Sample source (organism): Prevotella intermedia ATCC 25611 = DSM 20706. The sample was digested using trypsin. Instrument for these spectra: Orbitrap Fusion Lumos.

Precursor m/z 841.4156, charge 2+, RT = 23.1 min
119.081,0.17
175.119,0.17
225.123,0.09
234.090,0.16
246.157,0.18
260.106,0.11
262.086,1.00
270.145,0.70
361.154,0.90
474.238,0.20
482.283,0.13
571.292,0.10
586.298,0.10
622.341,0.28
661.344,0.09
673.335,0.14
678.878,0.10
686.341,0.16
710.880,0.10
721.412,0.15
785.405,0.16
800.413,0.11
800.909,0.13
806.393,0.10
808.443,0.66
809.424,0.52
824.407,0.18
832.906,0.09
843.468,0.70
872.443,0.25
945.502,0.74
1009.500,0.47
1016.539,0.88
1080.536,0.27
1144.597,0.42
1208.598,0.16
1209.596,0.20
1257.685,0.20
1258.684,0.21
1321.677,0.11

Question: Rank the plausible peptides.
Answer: {"TC[Carbamidomethyl]VLQAHSVGM[Oxidation]HVAR": "very high"}

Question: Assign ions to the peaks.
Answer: 262.086: b2, 361.154: b3, 1016.539: y10-CH4SO, 945.502: y9-CH4SO, 808.443: y8-CH4SO, 809.424: precursor-CH4SO++, 1009.500: y9, 1144.597: y11-CH4SO, 622.341: y6-CH4SO, 1080.536: y10, 872.443: y8, 1258.684: y12-CH4SO 13C, 1209.596: y11 13C, 474.238: b4, 1257.685: y12-CH4SO, 246.157: y2, 175.119: y1, 785.405: y7, 686.341: y6, 1208.598: y11, 234.090: a2, 721.412: y7-CH4SO, 673.335: b6, 482.283: y4, 260.106: internal-C[Carbamidomethyl]V, 1321.677: y12, 710.880: y13++, 678.878: y13-CH4SO++, 832.906: precursor-NH3++, 661.344: y12++

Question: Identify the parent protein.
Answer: RlmI/RlmK family 23S rRNA methyltransferase (CTM50_03280, A0A2D3NBR7), residues 132 to 146 (not unique: other genes encoding it, 11).